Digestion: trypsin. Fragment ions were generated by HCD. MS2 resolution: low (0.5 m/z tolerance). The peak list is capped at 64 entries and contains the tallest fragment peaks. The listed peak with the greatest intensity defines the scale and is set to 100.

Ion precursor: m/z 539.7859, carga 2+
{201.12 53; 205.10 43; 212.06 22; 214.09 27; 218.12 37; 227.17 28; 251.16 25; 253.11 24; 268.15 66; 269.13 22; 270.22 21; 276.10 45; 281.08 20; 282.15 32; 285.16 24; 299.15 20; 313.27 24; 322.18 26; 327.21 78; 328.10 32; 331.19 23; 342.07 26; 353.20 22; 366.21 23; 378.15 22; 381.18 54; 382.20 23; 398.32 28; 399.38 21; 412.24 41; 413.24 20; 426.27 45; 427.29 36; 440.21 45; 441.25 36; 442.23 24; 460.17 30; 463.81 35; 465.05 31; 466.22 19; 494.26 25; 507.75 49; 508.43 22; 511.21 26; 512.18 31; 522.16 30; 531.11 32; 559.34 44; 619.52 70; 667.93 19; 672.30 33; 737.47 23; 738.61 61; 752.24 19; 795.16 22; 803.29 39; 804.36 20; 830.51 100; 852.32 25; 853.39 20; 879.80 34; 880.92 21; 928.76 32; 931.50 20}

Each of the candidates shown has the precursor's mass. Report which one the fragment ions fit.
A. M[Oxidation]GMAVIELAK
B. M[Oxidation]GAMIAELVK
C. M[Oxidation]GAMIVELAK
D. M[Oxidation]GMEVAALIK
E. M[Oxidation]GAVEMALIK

M[Oxidation]GAMIVELAK, labeled C. For the b and y ions, the match counts are 8 for A, 7 for B, 11 for C, 4 for D and 6 for E.

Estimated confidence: 0.99
Peak labels: 205.10: b(2)+, 218.12: y(2)+, 276.10: b(3)+, 313.27: y(3)-H2O+, 331.19: y(3)+, 460.17: y(4)+, 531.11: precursor-H2O++, 559.34: y(5)+, 672.30: y(6)+, 803.29: y(7)+, 804.36: y(7)+ iso1, 931.50: y(9)+